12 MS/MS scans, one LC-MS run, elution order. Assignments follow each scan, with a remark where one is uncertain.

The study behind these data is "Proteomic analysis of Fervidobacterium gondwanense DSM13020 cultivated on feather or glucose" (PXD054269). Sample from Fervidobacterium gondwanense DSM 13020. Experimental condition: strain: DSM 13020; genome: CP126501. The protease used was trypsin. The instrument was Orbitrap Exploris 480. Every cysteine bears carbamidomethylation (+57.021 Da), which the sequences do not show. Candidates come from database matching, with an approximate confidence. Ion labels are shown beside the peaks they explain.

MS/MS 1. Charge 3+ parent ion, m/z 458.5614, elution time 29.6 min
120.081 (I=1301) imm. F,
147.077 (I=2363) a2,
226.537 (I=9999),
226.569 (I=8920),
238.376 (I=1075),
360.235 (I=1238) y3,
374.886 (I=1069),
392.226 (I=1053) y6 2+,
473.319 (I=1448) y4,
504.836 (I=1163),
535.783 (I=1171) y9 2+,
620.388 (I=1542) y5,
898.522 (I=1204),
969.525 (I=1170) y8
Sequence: SSETGEYFIGRK
Probability correct: 99%

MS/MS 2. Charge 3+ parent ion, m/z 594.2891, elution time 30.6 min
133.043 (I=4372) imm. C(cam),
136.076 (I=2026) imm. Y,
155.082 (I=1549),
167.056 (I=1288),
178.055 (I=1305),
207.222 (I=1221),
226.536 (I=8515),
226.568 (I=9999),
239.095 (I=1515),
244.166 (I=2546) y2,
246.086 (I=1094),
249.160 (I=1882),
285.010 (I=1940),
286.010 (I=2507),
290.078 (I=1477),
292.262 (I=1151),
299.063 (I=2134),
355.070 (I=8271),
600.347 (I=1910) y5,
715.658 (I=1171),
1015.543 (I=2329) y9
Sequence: EACEYITSNINNKPK
Probability correct: 60%

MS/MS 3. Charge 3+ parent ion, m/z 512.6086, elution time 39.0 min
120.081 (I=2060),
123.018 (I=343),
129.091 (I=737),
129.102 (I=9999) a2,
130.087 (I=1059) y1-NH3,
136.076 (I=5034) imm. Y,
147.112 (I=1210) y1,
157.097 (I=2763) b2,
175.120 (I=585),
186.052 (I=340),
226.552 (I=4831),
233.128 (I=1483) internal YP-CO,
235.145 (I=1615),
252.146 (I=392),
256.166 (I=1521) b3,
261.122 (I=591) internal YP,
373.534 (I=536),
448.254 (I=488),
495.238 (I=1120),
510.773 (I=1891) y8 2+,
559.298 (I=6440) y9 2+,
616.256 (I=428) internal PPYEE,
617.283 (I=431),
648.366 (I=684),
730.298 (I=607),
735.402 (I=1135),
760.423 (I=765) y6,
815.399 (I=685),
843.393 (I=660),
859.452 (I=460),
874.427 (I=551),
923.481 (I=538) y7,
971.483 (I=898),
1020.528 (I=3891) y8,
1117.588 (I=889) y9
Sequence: GVVYPPYEENLKK
Probability correct: 99%

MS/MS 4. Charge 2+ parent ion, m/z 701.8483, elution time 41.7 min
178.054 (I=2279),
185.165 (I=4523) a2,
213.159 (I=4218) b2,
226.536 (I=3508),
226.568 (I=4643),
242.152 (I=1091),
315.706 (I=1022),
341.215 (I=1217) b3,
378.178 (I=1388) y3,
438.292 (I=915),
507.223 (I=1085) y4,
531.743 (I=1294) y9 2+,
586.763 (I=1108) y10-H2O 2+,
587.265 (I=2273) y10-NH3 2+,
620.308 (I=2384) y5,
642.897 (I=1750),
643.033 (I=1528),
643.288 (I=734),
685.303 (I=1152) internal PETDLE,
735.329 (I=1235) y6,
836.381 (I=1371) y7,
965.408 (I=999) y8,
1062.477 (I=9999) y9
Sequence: VLQPETDLECAK
Probability correct: 99%

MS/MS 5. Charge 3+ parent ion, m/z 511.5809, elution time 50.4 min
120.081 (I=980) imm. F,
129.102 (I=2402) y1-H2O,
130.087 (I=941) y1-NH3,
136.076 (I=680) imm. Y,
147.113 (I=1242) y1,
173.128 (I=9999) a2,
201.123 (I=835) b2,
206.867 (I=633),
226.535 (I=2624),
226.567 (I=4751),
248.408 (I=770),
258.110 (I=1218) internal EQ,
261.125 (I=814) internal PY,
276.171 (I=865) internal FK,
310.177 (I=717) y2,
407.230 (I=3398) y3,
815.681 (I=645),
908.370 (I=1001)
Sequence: SIEQFKDYDPYK
Probability correct: 90%

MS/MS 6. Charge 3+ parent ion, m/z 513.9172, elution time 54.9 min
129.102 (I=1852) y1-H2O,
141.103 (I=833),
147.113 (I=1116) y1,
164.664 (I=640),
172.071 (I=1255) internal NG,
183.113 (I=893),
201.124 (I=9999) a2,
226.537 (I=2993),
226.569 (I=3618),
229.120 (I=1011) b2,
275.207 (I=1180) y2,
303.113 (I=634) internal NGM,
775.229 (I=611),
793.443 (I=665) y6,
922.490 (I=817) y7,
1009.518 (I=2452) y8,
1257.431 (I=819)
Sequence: DLNGMSEEEFLKK
Probability correct: 99%

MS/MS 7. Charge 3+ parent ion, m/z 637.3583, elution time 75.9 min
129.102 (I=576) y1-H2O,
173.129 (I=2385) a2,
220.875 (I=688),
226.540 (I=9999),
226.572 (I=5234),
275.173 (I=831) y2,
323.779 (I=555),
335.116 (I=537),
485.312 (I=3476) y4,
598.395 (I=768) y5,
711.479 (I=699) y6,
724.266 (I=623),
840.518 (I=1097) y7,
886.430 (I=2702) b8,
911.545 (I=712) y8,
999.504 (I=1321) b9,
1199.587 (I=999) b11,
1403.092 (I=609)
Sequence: TVEEREAALAELLPLQK
Probability correct: 90%

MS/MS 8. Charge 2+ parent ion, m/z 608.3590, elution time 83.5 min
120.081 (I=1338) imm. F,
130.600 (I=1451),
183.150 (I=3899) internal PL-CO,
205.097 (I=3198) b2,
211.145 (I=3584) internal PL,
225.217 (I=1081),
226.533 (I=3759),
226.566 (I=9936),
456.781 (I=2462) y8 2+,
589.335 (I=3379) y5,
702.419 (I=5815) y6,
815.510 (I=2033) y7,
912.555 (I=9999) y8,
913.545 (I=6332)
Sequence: FGVPLILETAR
Probability correct: 99%

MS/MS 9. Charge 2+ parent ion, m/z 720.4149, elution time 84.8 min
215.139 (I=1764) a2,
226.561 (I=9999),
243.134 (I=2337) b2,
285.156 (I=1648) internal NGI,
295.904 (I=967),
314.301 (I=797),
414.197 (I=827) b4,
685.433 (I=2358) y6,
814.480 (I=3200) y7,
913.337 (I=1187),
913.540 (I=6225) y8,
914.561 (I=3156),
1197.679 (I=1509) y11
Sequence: LENGIVEAVINIR
Probability correct: 90%

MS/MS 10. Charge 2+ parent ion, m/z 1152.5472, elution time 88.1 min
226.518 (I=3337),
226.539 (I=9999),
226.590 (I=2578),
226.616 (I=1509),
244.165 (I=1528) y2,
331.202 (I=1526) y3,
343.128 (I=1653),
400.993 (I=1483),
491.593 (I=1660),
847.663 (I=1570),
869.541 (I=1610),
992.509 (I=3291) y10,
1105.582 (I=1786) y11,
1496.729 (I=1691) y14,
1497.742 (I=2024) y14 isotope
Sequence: LAAQNM[Oxidation]YFEDIGAFTGEVSPK
Probability correct: 90%

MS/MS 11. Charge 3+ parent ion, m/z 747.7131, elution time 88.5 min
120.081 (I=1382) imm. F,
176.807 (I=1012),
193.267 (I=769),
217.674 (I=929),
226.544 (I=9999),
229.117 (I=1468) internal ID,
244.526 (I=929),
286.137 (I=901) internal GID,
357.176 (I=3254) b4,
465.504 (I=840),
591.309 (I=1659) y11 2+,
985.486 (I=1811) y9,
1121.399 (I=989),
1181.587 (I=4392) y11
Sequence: AGIDISVFEQPVGMHDIDGLK
Probability correct: 60%

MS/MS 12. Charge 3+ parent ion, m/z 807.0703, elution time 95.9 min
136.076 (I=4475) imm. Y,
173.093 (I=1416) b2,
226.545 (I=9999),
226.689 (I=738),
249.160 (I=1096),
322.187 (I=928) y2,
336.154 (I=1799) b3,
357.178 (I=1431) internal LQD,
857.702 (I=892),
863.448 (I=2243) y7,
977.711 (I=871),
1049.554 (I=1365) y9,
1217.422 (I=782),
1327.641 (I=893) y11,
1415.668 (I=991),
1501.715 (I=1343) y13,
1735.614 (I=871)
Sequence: TAYILQDISSDYSVGLAHYFR
Probability correct: 90%